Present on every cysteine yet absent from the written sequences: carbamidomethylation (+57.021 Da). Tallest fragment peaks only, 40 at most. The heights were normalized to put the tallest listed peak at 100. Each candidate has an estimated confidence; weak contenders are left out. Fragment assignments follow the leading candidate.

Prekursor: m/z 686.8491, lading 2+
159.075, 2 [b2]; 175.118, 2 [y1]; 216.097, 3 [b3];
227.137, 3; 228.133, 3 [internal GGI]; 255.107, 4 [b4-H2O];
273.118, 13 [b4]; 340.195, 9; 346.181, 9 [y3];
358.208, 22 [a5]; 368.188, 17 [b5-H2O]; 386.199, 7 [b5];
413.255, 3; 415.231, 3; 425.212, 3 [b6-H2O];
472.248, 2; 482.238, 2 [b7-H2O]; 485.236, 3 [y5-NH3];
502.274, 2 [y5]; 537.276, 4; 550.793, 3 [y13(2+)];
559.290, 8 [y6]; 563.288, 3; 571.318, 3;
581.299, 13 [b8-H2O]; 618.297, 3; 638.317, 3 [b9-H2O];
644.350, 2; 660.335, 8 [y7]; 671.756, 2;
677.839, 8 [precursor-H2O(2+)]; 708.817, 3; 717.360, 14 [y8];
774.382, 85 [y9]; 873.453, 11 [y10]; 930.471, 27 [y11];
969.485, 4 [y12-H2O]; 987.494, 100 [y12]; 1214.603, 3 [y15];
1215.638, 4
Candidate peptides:
1. GTGGIGGVGGTGGVGNR [99%]
Modifications: none; Monoisotopic mass: 1371.6855 Da; Precursor error: -1.3 ppm; Protein match: Multimerin-1 (MMRN1, Q13201); Organism: Homo sapiens; Stretches of unproven order: G1-T2, G13-V14, G15-N16

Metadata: Biological source: Homo sapiens. Precursors were fragmented using HCD.